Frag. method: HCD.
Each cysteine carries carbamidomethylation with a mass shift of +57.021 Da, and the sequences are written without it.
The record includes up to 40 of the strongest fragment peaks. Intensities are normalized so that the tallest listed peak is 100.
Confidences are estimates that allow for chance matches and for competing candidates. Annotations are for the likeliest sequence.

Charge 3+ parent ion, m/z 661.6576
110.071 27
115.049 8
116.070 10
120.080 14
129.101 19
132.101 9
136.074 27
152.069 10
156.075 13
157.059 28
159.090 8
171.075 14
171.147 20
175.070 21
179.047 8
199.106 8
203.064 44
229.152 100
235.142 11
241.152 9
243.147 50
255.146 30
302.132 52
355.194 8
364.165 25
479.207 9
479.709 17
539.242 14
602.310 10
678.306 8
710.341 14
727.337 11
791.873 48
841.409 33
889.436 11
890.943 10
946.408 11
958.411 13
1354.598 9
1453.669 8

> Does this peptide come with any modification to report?
None to report.

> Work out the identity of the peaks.
- 132.101: y1
- 136.074: Imm-Y
- 159.090: Imm-W
- 175.070: a2
- 203.064: b2
- 229.152: y2
- 302.132: b3
- 479.207: int. VYTD
- 539.242: b9-NH3^2
- 602.310: y9^2
- 710.341: y11^2
- 791.873: y12^2
- 841.409: y13^2
- 889.436: y7
- 890.943: y14^2

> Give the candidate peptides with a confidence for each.
#1 SDVVYTDWKKDKCEPL	99%